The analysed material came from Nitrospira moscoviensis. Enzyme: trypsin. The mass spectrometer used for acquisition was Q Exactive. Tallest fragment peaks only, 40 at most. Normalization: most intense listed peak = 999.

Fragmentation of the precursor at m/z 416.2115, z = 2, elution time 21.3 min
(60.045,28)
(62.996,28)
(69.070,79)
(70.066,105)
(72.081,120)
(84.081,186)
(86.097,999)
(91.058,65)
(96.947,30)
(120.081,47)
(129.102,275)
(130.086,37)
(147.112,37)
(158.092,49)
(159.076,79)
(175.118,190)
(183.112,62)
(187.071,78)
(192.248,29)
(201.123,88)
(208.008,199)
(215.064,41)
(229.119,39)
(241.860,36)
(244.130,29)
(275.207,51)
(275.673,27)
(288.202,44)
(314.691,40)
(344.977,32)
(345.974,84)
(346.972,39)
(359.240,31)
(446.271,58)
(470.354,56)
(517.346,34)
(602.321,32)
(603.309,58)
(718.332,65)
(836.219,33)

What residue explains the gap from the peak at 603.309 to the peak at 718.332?
The peaks are 115.023 apart, matching aspartate (D) with residue mass 115.027.

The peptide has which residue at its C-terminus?
It is arginine (R).

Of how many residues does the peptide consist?
7 residues long.

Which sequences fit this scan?
IDEDLAR, strong

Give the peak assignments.
m/z 175.118: y1 +R
m/z 359.240: y3 +LA
m/z 603.309: y5 +ED
m/z 718.332: y6 +D
m/z 229.119: b2 +ID
m/z 158.092: y1-NH3
m/z 201.123: a2
m/z 86.097: Imm-L/I